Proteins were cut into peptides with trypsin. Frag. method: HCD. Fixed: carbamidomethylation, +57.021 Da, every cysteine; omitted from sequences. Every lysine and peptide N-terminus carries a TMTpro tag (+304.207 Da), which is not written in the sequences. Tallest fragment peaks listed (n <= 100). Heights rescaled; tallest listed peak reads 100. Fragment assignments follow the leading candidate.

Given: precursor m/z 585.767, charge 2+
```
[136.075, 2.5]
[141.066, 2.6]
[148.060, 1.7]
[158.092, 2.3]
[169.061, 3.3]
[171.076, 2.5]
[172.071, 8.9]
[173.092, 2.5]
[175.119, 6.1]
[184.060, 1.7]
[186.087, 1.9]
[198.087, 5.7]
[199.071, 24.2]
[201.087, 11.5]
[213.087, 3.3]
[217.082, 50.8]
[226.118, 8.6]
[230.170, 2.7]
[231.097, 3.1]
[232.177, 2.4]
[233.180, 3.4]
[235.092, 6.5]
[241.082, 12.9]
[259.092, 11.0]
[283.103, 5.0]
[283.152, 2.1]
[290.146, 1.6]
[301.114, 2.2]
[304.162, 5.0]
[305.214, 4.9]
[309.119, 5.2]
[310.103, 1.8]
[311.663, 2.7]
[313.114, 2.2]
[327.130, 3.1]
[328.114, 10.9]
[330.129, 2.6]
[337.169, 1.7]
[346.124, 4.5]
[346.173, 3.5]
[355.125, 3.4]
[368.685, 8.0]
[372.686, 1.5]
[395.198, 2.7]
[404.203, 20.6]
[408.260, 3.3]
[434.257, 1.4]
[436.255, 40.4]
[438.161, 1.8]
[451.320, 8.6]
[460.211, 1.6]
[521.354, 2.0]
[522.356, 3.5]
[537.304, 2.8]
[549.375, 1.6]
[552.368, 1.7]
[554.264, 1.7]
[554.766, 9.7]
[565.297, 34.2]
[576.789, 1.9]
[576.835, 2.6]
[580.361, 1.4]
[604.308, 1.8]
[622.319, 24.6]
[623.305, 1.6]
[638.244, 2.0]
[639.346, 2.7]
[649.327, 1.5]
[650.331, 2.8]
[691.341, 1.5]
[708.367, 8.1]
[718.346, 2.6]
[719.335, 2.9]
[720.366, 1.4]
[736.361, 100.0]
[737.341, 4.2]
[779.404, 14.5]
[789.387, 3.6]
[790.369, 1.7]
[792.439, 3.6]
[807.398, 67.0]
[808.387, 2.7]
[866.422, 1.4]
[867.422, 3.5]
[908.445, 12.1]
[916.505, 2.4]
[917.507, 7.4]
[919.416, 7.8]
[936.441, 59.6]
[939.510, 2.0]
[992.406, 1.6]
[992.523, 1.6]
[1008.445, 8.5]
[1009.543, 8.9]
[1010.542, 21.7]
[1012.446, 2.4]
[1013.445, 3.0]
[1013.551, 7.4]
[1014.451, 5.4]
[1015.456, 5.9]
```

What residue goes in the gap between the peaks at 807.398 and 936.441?
The step is 129.043; glutamate (E) has residue mass 129.043 and matches it.

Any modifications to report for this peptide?
No, none to report.

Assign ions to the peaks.
235.09 y2; 436.26 b1; 565.30 b2; 622.32 b3; 736.36 b4; 807.40 b5; 936.44 b6; 217.08 y2-H2O; 346.12 y3-H2O; 604.31 b3-H2O; 718.35 b4-H2O; 719.34 b4-NH3; 789.39 b5-H2O; 790.37 b5-NH3; 919.42 b6-NH3; 408.26 a1; 537.30 a2; 708.37 a4; 779.40 a5; 908.45 a6; 158.09 int(NA-CO); 172.07 int(GN); 173.09 int(AE-CO); 186.09 int(NA); 201.09 int(AE); 231.10 int(EE-CO); 241.08 int(EE-H2O); 259.09 int(EE); 283.10 int(EGN-H2O); 301.11 int(EGN); 330.13 int(AEE); 305.21 cleaved tag

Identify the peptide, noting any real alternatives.
MEGNAEES, near certain

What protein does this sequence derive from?
Clathrin heavy chain 1 (Cltc, Q68FD5), residues 206 to 213; number of other genes with the same peptide: 1.